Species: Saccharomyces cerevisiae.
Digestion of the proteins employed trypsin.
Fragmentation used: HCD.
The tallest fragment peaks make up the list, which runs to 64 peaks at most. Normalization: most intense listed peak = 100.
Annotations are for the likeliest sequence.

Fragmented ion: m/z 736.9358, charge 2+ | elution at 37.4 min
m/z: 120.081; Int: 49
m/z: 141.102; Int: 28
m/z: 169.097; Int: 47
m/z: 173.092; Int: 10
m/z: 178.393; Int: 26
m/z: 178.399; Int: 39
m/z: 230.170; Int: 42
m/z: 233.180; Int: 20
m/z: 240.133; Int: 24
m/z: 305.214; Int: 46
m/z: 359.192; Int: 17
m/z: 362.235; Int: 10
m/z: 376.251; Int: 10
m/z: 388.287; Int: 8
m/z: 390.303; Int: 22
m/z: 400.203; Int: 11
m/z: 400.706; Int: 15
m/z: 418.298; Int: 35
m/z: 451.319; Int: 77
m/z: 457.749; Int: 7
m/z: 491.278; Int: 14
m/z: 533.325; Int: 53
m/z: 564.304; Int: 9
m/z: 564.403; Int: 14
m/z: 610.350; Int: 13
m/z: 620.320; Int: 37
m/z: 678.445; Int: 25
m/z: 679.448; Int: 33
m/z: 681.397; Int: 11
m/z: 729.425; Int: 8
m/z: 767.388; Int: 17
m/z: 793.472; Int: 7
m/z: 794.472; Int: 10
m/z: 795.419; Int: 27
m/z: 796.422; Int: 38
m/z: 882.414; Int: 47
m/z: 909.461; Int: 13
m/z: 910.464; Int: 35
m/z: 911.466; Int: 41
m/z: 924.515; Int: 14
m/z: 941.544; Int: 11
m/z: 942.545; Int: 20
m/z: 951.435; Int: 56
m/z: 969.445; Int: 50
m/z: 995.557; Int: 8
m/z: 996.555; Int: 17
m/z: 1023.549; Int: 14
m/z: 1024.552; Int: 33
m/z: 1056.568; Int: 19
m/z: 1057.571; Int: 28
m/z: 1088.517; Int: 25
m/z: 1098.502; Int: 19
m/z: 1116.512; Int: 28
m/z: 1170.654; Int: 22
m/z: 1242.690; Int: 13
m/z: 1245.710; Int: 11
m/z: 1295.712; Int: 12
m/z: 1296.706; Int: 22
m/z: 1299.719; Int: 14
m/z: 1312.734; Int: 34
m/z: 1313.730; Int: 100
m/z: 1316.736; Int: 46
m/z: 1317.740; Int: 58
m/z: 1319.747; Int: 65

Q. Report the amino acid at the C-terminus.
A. Lysine [K].

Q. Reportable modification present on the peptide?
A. Yes, modified as follows: a TMTpro tag on the N-terminus and a TMTpro tag on K7.

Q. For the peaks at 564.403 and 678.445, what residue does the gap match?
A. For a gap of 114.042, the match is asparagine (N), with residue mass 114.043.

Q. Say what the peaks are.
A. 451.319 y1; 564.403 y2; 678.445 y3; 793.472 y4; 418.298 b1; 533.325 b2; 795.419 b4; 909.461 b5; 390.303 a1; 120.081 imm. F; 305.214 tag ion

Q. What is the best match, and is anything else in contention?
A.
  (tmtpro)-IDFDNIK(tmtpro) | 0.99

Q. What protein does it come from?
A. Single-stranded nucleic acid-binding protein (SBP1, P10080), residues 93 to 99.

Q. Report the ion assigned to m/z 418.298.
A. m/z: 418.298 | Ion: b1 | Description: the first residue (I), charge 1+

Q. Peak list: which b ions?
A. b1, b2, b4 and b5.